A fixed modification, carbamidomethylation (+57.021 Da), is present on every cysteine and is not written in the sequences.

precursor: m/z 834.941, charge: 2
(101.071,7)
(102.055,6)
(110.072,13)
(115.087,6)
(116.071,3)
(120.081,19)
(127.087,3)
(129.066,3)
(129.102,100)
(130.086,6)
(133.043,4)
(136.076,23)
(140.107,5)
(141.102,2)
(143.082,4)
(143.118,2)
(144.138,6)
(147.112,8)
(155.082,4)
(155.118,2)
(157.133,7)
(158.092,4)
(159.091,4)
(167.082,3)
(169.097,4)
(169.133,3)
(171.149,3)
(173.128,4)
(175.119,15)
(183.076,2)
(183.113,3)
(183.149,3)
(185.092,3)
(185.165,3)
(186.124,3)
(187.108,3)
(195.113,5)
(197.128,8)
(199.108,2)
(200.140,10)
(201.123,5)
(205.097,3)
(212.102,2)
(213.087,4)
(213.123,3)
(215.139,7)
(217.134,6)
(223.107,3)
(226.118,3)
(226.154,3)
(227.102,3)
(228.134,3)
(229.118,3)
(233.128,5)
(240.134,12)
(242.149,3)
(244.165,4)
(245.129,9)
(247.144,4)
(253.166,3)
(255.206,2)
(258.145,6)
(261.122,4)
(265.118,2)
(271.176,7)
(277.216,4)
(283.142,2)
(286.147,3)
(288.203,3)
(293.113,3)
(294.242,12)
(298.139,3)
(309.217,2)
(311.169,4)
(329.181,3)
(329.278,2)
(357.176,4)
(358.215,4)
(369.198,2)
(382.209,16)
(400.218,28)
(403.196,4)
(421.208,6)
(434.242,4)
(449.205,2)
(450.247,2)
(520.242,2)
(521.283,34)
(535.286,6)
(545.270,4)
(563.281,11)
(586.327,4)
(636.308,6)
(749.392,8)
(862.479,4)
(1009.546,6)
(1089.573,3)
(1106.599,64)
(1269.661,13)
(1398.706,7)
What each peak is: y1 +R 175.119 | y3 +FQ 450.247 | y4 +A 521.283 | y5 +D 636.308 | y6 +L 749.392 | y7 +I 862.479 | y8 +F 1009.546 | y9 +P 1106.599 | y10 +Y 1269.661 | y11 +E 1398.706 | b2 +AA 143.082 | b3 +K 271.176 | b4 +E 400.218 | b5 +Y 563.281 | y1-NH3 158.092 | y9-NH3 1089.573 | b3-H2O 253.166 | b4-H2O 382.209 | b5-H2O 545.270 | a2 115.087 | a5 535.286 | internal-AK 200.140 | internal-LD-CO 201.123 | internal-PF-CO 217.134 | internal-LD 229.118 | internal-YP-CO 233.128 | internal-KE-H2O 240.134 | internal-PF 245.129 | internal-KE 258.145 | internal-YP 261.122 | internal-EY-CO 265.118 | internal-EY 293.113 | internal-AKE-H2O 311.169 | internal-AKE 329.181 | internal-PFI 358.215 | internal-KEY-H2O 403.196 | internal-KEY 421.208 | internal-PFILD 586.327 | immonium Q 101.071 | immonium E 102.055 | immonium F 120.081 | immonium Y 136.076
Rank 1: AAKEYPFILDAFQR
Reliability: very strong
Modifications: none
Elemental formula: C79H117N19O21
Matched intensity: 56%
Precursor neutral mass: 1667.867 Da

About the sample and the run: The sample was taken from Homo sapiens. Peptides were produced with trypsin as the protease. Peptide fragmentation: HCD.